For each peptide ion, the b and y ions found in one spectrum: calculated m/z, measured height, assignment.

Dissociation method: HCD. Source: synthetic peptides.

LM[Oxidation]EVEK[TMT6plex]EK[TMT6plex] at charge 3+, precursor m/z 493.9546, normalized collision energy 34
261.127 9 b(2)
376.276 6 y(1)
390.169 6 b(3)
431.792 15 y(3)^2+
496.313 43 y(4)^2+
505.318 6 y(2)
545.847 37 y(5)^2+
610.369 100 y(6)^2+
683.886 11 y(7)^2+

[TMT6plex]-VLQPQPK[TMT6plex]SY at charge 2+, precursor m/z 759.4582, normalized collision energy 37
329.239 52 b(1)
442.323 39 b(2)
570.381 51 b(3)
625.405 3 b(7)^2+
626.371 5 y(3)
667.434 2 b(4)
723.424 100 y(4)
795.493 14 b(5)
851.482 6 y(5)
948.535 51 y(6)
1076.594 3 y(7)
1189.678 7 y(8)

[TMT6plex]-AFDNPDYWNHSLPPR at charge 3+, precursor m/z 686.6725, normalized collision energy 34
175.119 47 y(1)
272.172 8 y(2)
301.207 14 b(1)
353.703 21 y(6)^2+
369.224 100 y(3)
410.725 12 y(7)^2+
448.276 7 b(2)
482.309 28 y(4)
503.764 10 y(8)^2+
563.303 64 b(3)
569.341 76 y(5)
585.296 30 y(9)^2+
691.336 11 y(11)^2+
706.399 51 y(6)
745.339 9 b(10)^2+
788.855 18 b(11)^2+
820.442 58 y(7)
845.397 8 b(12)^2+
889.425 98 b(6)
1006.522 23 y(8)
1052.489 37 b(7)
1169.585 13 y(9)
1238.568 8 b(8)
1284.612 7 y(10)
1352.611 19 b(9)

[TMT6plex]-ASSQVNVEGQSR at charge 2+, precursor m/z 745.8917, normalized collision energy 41
175.119 61 y(1)
262.151 11 y(2)
301.207 47 b(1)
388.239 28 b(2)
390.210 4 y(3)
447.231 87 y(4)
475.271 30 b(3)
576.274 12 y(5)
603.330 100 b(4)
675.342 12 y(6)
702.398 52 b(5)
789.385 23 y(7)
816.441 84 b(6)
888.453 22 y(8)
915.510 21 b(7)
1016.512 11 y(9)
1044.552 19 b(8)
1101.574 6 b(9)
1103.544 19 y(10)
1190.576 35 y(11)
1229.632 3 b(10)

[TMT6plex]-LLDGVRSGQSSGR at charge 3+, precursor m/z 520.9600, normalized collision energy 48
175.119 76 y(1)
232.140 17 y(2)
319.172 20 y(3)
343.254 99 b(1)
406.204 38 y(4)
417.712 4 y(8)^2+
442.282 8 b(6)^2+
456.338 49 b(2)
485.798 3 b(7)^2+
495.757 79 y(10)^2+
514.309 9 b(8)^2+
534.263 8 y(5)
553.271 4 y(11)^2+
571.365 100 b(3)
578.338 5 b(9)^2+
591.284 42 y(6)
609.813 5 y(12)^2+
628.387 75 b(4)
678.317 65 y(7)
727.455 11 b(5)
834.418 13 y(8)

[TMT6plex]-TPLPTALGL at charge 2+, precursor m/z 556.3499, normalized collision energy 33
132.102 8 y(1)
189.123 21 y(2)
302.207 8 y(3)
331.218 8 b(1)
541.355 88 b(3)
571.345 5 y(6)
638.407 2 b(4)
739.455 25 b(5)
810.492 100 b(6)
923.576 12 b(7)
980.598 9 b(8)

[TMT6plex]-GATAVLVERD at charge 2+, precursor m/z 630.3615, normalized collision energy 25
287.192 7 b(1)
290.146 30 y(2)
358.229 9 b(2)
419.188 4 y(3)
459.276 4 b(3)
530.314 8 b(4)
563.843 100 b(9)^2+
742.466 18 b(6)
841.534 12 b(7)
902.494 4 y(8)
970.577 13 b(8)